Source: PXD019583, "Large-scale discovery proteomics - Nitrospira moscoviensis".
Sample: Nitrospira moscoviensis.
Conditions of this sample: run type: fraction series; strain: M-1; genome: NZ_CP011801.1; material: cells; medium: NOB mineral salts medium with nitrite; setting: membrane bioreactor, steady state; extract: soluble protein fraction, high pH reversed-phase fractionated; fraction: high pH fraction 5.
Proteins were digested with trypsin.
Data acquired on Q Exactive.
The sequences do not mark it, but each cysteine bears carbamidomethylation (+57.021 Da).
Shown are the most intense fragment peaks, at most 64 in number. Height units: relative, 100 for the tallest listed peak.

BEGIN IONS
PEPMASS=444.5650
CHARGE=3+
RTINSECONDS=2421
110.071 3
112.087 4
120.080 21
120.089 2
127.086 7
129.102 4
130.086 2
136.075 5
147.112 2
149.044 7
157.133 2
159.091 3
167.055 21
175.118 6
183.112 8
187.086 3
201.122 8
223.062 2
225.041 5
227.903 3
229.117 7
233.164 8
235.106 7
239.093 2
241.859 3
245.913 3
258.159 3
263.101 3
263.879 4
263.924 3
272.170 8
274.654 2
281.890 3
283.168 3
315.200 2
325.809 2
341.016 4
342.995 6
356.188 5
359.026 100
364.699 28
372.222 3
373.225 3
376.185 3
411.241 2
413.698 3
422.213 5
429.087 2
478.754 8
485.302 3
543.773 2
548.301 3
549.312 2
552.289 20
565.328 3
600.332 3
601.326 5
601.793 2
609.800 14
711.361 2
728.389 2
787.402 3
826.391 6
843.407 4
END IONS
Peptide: LDFIDYHRPR - firm
PTMs: none | Calculated mass: 1330.6782 Da | Explained intensity: 43% | Bond coverage: 8 of 9 | Protein match: Daunorubicin/doxorubicin resistance ATP-binding protein DrrA (drrA, A0A0K2G7I3) | Protein positions: 291-300 | Species: Nitrospira moscoviensis | Observed mass: 1330.673 Da
Peak annotations:
- 110.071: imm(H)
- 112.087: imm(R-NH3)
- 120.080: imm(F)
- 136.075: imm(Y)
- 175.118: y1
- 201.122: a2
- 229.117: b2
- 235.106: DF-CO internal
- 263.101: DF internal
- 272.170: y2
- 274.654: y4-NH3^2
- 283.168: y4^2
- 356.188: y5-NH3^2
- 364.699: y5^2
- 376.185: b3
- 411.241: y3-NH3
- 413.698: y6-NH3^2
- 422.213: y6^2
- 478.754: y7^2
- 543.773: y8-NH3^2
- 548.301: y4-NH3
- 552.289: y8^2
- 565.328: y4
- 609.800: y9^2
- 711.361: y5-NH3
- 728.389: y5
- 826.391: y6-NH3
Probably co-isolated: VWDIGPAK (2+, m/z 443.24): y1 147.112, y3 315.200, y4 372.222, y5 485.302, y6 600.332